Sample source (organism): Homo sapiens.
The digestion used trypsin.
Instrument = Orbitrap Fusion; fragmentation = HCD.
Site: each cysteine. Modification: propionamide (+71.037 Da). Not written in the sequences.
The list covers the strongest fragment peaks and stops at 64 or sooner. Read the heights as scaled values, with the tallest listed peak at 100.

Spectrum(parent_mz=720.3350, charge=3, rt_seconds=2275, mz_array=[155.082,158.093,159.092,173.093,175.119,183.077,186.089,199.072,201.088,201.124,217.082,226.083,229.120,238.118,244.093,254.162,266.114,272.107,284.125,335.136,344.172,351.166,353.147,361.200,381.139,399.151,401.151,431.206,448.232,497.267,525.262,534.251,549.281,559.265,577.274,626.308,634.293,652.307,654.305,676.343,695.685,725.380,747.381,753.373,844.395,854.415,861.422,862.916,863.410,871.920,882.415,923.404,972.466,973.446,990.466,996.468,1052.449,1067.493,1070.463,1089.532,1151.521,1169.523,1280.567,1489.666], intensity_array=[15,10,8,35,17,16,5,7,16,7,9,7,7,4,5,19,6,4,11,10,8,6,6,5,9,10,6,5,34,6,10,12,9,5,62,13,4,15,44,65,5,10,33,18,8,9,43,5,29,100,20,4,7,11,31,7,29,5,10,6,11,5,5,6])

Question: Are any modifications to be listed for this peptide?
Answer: No modifications to list.

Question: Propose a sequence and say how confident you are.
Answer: EATDPRPCEVENAVESWR
P(correct): 0.99

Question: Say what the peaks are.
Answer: 175.119: y1+, 361.200: y2+, 448.232: y3+, 577.274: y4+, 676.343: y5+, 747.381: y6+, 861.422: y7+, 990.466: y8+, 1089.532: y9+, 1489.666: y12+, 871.920: y14++, 201.088: b2+, 1070.463: b9+, 1169.523: b10+, 158.093: y1-NH3+, 344.172: y2-NH3+, 431.206: y3-NH3+, 559.265: y4-H2O+, 844.395: y7-NH3+, 973.446: y8-NH3+, 862.916: y14-H2O++, 863.410: y14-NH3++, 183.077: b2-H2O+, 284.125: b3-H2O+, 399.151: b4-H2O+, 652.307: b6-H2O+, 923.404: b8-H2O+, 1052.449: b9-H2O+, 1151.521: b10-H2O+, 1280.567: b11-H2O+, 173.093: a2+, 186.089: int NA, 199.072: int TD-H2O, 201.124: int EV-CO, 217.082: int TD, 226.083: int EN-H2O, 229.120: int EV, 244.093: int EN, 254.162: int PR, 272.107: int PC, 401.151: int PCE, 525.262: int PRPC, 654.305: int PRPCE, 753.373: int PRPCEV, 159.092: imm(W)

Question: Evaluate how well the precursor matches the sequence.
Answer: Calc. m/z 720.3323, error +3.8 ppm.